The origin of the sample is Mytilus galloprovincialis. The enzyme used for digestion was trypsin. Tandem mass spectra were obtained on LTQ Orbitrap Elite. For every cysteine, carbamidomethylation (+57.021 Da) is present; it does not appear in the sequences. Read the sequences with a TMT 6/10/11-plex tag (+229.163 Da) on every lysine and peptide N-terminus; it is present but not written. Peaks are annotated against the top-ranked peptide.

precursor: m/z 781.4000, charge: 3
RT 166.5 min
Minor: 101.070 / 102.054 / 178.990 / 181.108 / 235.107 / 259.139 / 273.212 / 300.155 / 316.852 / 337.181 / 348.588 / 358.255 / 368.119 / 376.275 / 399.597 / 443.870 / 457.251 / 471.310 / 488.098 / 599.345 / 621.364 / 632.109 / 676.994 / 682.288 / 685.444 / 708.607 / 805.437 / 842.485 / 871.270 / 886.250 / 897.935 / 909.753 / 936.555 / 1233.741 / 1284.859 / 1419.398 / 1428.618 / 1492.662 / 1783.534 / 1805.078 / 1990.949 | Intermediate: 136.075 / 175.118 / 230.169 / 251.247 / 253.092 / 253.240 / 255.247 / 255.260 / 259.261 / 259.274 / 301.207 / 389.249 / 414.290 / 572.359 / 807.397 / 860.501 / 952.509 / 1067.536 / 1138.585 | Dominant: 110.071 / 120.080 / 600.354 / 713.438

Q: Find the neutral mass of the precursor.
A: 2341.178 Da, from (m/z − 1.00728) × 3.

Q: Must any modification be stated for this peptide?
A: No reportable modification.

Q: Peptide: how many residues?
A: Residues: 18.

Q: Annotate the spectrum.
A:
m/z 175.12: y1 +R
m/z 389.25: y3 +LT
m/z 805.44: y7
m/z 952.51: y8 +F
m/z 1067.54: y9 +D
m/z 301.21: b1 +A
m/z 414.29: b2 +I
m/z 471.31: b3 +G
m/z 600.35: b4 +E
m/z 713.44: b5 +L
m/z 860.50: b6 +F
m/z 1138.59: b8 +YD
m/z 259.14: y2-NH3
m/z 599.35: y5-H2O
m/z 842.49: b6-H2O
m/z 273.21: a1
m/z 572.36: a4
m/z 685.44: a5
m/z 253.09: internal DH
m/z 300.16: internal IGE
m/z 368.12: internal DHD
m/z 102.05: immonium E
m/z 110.07: immonium H
m/z 120.08: immonium F
m/z 136.08: immonium Y
m/z 230.17: tag ion

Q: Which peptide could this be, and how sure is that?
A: AIGELFYDHDFTSIDLTR (confidence 0.99)

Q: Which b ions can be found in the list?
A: b1, b2, b3, b4, b5, b6 and b8.

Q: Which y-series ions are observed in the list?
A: y1, y3, y7, y8 and y9.

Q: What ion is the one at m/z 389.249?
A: mz=389.249; ion=y3; description=the last 3 residues (LTR), charge 1+